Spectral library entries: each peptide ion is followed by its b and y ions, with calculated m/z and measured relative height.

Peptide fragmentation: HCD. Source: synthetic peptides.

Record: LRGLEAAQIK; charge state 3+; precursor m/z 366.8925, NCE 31
147.11 99 y1
164.11 6 b3++
194.63 2 y3++
230.15 8 y4++
260.20 45 y2
265.67 8 y5++
270.19 11 b2
285.17 9 b5++
320.69 1 b6++
327.21 44 b3
330.19 5 y6++
388.26 29 y3
440.30 100 b4
459.29 83 y4
493.29 12 y9++
530.33 98 y5
569.34 71 b5
640.38 28 b6
659.37 14 y6
711.41 3 b7
839.47 6 b8

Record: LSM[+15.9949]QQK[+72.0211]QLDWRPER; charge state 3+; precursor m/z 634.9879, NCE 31
175.12 31 y1
201.12 18 b2
279.16 1 y4++
304.16 1 y2
348.16 7 b3
372.20 100 y5++
401.21 14 y3
429.71 12 y6++
476.22 4 b4
486.26 16 y7++
523.27 2 b8++
550.29 23 y8++
604.28 5 b5
650.34 54 y9++
714.37 48 y10++
743.39 35 y5
778.40 65 y11++
851.92 15 y12++
858.42 2 y6
864.92 2 b13++
895.44 34 y13++
932.45 1 b7
971.51 2 y7
1045.53 1 b8
1160.56 1 b9
1346.64 1 b10

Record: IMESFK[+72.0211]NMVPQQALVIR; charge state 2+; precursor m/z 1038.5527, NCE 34
175.12 11 y1
245.13 4 b2
288.20 6 y2
374.17 3 b3
387.27 4 y3
461.21 2 b4
500.36 2 y4
571.39 4 y5
699.45 2 y6
808.39 2 b6
827.51 2 y7
922.43 2 b7
924.56 100 y8
1023.63 22 y9
1053.47 3 b8
1154.67 15 y10
1268.71 27 y11
1468.83 11 y12
1615.90 3 y13
1702.93 3 y14

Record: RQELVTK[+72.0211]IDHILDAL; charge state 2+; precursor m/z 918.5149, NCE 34
203.14 3 y2
414.21 7 b3
455.26 4 y8++
520.81 2 b8++
527.29 6 b4
578.32 2 b9++
626.36 18 b5
646.85 99 b10++
681.39 4 y6
703.39 23 b11++
727.41 12 b6
759.94 11 b12++
796.42 2 y7
817.45 49 b13++
852.97 6 b14++
909.50 4 y8
927.53 24 b7
1040.61 27 b8
1155.64 100 b9
1292.70 14 b10

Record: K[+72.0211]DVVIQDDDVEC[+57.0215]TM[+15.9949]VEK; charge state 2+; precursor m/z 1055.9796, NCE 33
147.11 4 y1
276.16 3 y2
316.15 58 b2
375.22 3 y3
415.22 100 b3
514.29 22 b4
522.26 8 y4
623.31 4 y5
627.37 4 b5

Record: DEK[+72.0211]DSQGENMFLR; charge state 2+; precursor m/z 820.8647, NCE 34
175.12 71 y1
245.08 15 b2
288.20 22 y2
435.27 32 y3
445.19 42 b3
560.22 9 b4
647.25 4 b5
680.35 32 y5
809.40 19 y6
866.42 94 y7
994.48 36 y8
1081.51 95 y9
1196.54 100 y10
1396.65 18 y11

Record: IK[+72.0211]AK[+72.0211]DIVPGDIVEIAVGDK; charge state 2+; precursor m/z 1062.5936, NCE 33
147.11 4 y1
262.14 2 y2
314.21 53 b2
319.16 14 y3
385.24 34 b3
418.23 9 y4
472.28 21 y9++
489.27 22 y5
585.36 9 b4
602.35 15 y6
697.40 2 b12++
700.39 26 b5
731.39 15 y7
813.47 7 b6
830.46 8 y8
912.54 4 b7
943.55 7 y9
1058.57 2 y10
1115.59 5 y11
1212.65 100 y12
1294.73 2 b11
1311.72 23 y13
1424.80 7 y14
1539.83 9 y15
1739.94 3 y16
1810.98 5 y17

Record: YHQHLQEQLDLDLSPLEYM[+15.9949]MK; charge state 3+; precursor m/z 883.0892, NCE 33
147.11 70 y1
278.15 18 y2
301.13 48 b2
404.20 16 b6++
425.19 32 y3
429.19 21 b3
464.22 37 y7++
468.72 29 b7++
507.74 18 y8++
532.75 73 b8++
566.25 20 b4
588.25 37 y4
589.29 49 b9++
646.80 80 b10++
679.33 50 b5
717.29 15 y5
760.86 54 b12++
817.40 17 b13++
830.38 33 y6
927.43 100 y7
936.43 35 b7
1014.46 44 y8
1064.49 40 b8
1127.55 19 y9
1292.60 25 b10

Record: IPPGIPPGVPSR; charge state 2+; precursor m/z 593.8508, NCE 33
175.12 2 y1
211.14 18 b2
306.68 2 y6++
308.20 1 b3
355.20 28 y7++
359.20 3 y3
365.22 35 b4
411.75 1 y8++
458.27 1 y4
478.30 12 b5
488.78 8 y10++
515.29 2 y5
537.31 82 y11++
612.35 8 y6
709.40 92 y7
822.48 2 y8
879.50 9 y9
976.56 100 y10
1012.58 1 b11
1073.61 2 y11

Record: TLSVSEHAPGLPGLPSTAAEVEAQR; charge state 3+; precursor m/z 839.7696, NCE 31
175.12 63 y1
215.14 13 b2
302.17 4 b3
303.18 8 y2
366.19 1 y6++
374.21 15 y3
401.24 10 b4
487.75 2 y9++
503.26 29 y4
546.79 9 b11++
579.79 26 y11++
595.31 2 b12++
602.33 23 y5
623.82 9 b13++
713.37 7 y14++
731.37 15 y6
772.41 2 b16++
798.42 3 y16++
802.41 36 y7
825.41 55 b8
873.44 25 y8
922.46 11 b9
974.49 5 y9
979.48 15 b10
1061.52 25 y10
1072.55 1 b22++
1092.57 52 b11
1152.08 2 y23++
1158.57 100 y11
1246.64 17 b13
1359.73 20 b14
1425.73 1 y14

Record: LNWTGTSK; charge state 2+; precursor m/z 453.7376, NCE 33
147.11 26 y1
228.13 42 b2
234.14 42 y2
335.19 17 y3
392.21 72 y4
493.26 98 y5
679.34 100 y6
793.38 70 y7